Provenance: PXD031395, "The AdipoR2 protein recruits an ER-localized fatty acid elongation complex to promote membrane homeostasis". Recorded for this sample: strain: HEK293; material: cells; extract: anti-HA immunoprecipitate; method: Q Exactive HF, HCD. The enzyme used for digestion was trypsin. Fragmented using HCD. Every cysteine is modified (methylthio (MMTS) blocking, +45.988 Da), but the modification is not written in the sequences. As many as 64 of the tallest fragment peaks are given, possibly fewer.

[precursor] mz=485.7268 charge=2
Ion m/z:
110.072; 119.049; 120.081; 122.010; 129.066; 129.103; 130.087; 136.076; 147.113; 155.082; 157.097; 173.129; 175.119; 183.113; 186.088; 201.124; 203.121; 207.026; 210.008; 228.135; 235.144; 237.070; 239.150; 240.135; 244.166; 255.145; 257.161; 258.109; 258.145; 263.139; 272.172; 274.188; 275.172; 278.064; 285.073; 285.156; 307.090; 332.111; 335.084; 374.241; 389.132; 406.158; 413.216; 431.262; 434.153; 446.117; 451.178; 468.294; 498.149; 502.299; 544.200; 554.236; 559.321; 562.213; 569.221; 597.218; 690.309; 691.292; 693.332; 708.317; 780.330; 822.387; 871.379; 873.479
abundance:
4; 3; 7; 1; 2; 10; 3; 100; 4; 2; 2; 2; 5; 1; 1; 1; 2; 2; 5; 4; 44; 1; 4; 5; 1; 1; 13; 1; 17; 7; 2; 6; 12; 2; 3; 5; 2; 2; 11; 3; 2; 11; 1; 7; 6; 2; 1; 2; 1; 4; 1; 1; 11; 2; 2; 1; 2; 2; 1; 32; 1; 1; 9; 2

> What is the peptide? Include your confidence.
VYCGAGVQK - 99%

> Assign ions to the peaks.
y1 at 147.11; y2 at 275.17; y3 at 374.24; y4 at 431.26; y5 at 502.30; y6 at 559.32; y7 at 708.32; y8 at 871.38; b2 at 263.14; b6 at 597.22; y1-H2O at 129.10; y1-NH3 at 130.09; y2-H2O at 257.16; y2-NH3 at 258.15; y7-NH3 at 691.29; a2 at 235.14; a6 at 569.22; int(GA) at 129.07; int(GV) at 157.10; int(GAG) at 186.09; int(CG) at 207.03; int(VQ) at 228.14; int(CGA) at 278.06; int(GVQ) at 285.16; int(CGAG) at 335.08; Y immonium at 136.08

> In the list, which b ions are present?
b2 and b6.